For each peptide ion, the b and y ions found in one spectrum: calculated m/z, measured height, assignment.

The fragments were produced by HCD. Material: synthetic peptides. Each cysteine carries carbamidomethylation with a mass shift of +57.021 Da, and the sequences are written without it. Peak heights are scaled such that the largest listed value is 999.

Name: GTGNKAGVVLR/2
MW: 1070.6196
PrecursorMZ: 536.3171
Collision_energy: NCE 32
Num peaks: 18
159.076 110 b2
175.119 248 y1
288.203 70 y2
330.141 65 b4
371.750 34 y7(2+)
387.271 82 y3
428.772 90 y8(2+)
457.283 185 y9(2+)
458.236 43 b5
486.340 49 y4
507.806 59 y10(2+)
529.273 88 b6
543.361 681 y5
614.398 999 y6
742.493 245 y7
784.431 25 b9
856.536 60 y8
913.558 134 y9

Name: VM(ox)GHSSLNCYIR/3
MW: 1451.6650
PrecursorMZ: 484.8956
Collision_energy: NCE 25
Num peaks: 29
175.119 191 y1
221.099 9 b4(2+)
226.137 13 y3(2+)
247.111 61 b2
264.615 51 b5(2+)
288.203 282 y2
306.152 199 y4(2+)
308.131 215 b6(2+)
363.174 200 y5(2+)
364.673 108 b7(2+)
419.716 42 y6(2+)
421.695 325 b8(2+)
441.191 113 b4
451.266 584 y3
501.710 107 b9(2+)
506.748 11 y8(2+)
528.224 43 b5
575.277 90 y9(2+)
603.788 357 y10(2+)
611.297 925 y4
615.255 228 b6
677.306 999 y11(2+)
725.340 858 y5
728.340 250 b7
838.424 117 y6
842.383 210 b8
925.456 79 y7
1002.413 35 b9
1012.488 99 y8

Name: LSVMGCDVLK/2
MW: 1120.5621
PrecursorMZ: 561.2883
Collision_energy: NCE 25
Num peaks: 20
147.113 71 y1
201.123 358 b2
260.197 46 y2
300.192 218 b3
359.265 27 y3
411.696 71 y7(2+)
431.232 50 b4
461.230 293 y8(2+)
474.292 17 y4
488.254 6 b5
504.746 38 y9(2+)
634.323 83 y5
648.284 7 b6
691.344 885 y6
763.311 11 b7
822.385 999 y7
862.380 7 b8
921.453 550 y8
975.464 10 b9
1008.485 389 y9

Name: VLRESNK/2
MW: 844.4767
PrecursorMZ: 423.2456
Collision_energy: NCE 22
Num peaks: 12
147.113 456 y1
213.160 183 b2
261.156 98 y2
348.188 206 y3
369.261 115 b3
373.711 133 y6(2+)
477.230 45 y4
498.303 216 b4
585.336 205 b5
633.331 245 y5
699.378 999 b6
746.416 107 y6

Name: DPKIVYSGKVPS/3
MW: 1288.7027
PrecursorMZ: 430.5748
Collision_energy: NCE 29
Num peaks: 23
106.050 106 y1
203.103 630 y2
213.087 54 b2
277.171 10 b5(2+)
287.663 181 y6(2+)
302.171 150 y3
341.182 257 b3
358.703 21 b6(2+)
369.195 102 y7(2+)
430.266 235 y4
454.266 643 b4
487.287 397 y5
494.777 13 b9(2+)
539.319 26 y10(2+)
544.311 57 b10(2+)
553.334 999 b5
574.320 483 y6
587.845 11 y11(2+)
716.398 140 b6
737.383 56 y7
803.430 14 b7
860.451 14 b8
988.546 8 b9

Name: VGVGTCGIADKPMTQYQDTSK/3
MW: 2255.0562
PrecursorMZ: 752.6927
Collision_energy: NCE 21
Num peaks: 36
147.113 7 y1
157.097 85 b2
234.145 17 y2
256.166 145 b3
313.187 64 b4
335.193 80 y3
414.235 53 b5
450.219 17 y4
485.727 16 y8(2+)
574.265 45 b6
578.278 35 y5
599.774 154 y10(2+)
631.287 18 b7
643.815 20 b13(2+)
663.822 89 y11(2+)
721.335 86 y12(2+)
741.341 136 y6
744.371 119 b8
756.854 388 y13(2+)
758.368 35 b15(2+)
813.396 91 y14(2+)
815.408 38 b9
839.900 21 b16(2+)
841.906 410 y15(2+)
869.400 44 y7
921.922 450 y16(2+)
930.435 52 b10
961.443 40 b18(2+)
970.448 66 y8
972.445 246 y17(2+)
1000.956 999 y18(2+)
1011.967 17 b19(2+)
1050.490 144 y19(2+)
1058.530 42 b11
1079.001 299 y20(2+)
1198.541 101 y10